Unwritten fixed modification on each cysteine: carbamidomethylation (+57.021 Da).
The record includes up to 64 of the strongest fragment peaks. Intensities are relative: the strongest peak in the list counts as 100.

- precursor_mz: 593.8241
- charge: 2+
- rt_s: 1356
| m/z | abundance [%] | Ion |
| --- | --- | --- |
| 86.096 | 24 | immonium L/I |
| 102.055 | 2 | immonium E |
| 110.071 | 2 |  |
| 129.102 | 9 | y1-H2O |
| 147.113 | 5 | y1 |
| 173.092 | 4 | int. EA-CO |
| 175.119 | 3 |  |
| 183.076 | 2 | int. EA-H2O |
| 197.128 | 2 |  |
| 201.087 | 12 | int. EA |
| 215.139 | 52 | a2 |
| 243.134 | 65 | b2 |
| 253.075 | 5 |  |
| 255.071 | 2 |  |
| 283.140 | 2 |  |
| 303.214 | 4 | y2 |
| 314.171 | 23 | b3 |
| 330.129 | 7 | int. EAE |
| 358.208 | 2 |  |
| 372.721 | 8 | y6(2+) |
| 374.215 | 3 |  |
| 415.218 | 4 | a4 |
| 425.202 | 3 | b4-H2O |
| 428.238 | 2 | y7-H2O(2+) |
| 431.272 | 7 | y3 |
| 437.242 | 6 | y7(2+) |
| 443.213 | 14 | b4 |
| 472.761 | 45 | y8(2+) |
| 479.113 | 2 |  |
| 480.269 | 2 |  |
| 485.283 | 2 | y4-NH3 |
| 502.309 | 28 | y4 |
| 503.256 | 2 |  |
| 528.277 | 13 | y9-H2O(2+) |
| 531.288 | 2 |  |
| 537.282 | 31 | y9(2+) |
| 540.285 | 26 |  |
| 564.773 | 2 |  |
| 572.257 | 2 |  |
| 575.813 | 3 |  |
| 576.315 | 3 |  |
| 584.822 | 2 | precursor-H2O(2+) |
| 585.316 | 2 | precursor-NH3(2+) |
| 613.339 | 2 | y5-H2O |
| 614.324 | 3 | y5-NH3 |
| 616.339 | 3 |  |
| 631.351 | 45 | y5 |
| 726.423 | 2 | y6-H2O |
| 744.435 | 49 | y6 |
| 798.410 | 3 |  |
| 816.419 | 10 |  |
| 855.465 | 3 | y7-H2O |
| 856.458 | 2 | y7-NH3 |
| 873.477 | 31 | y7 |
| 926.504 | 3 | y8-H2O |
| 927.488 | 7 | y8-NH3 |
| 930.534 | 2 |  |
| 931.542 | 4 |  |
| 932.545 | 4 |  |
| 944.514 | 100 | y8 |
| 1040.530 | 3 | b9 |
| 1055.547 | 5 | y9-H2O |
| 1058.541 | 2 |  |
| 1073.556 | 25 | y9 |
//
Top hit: IEAELEAQRK
Reliability: 99%
Modifications: none
Chemical formula: C50H87N15O18
Calculated mass: 1185.6354 Da
Error: -1.4 ppm
Explained intensity: 88%
Bond coverage: 9 of 9
Cleavage: one end was not made by the enzyme

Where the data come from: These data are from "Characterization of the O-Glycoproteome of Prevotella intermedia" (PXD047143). Organism: Prevotella intermedia ATCC 25611 = DSM 20706. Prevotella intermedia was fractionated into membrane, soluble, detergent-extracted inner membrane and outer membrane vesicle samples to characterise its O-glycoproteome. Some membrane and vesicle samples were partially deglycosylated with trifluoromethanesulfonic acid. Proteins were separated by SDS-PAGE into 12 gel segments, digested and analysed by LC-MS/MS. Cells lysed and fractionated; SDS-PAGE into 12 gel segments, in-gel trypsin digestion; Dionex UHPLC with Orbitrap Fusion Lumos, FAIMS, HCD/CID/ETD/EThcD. Recorded for this sample: strain: ATCC 25611. Proteolytic enzyme: trypsin. Note that the instrument was Orbitrap Fusion Lumos.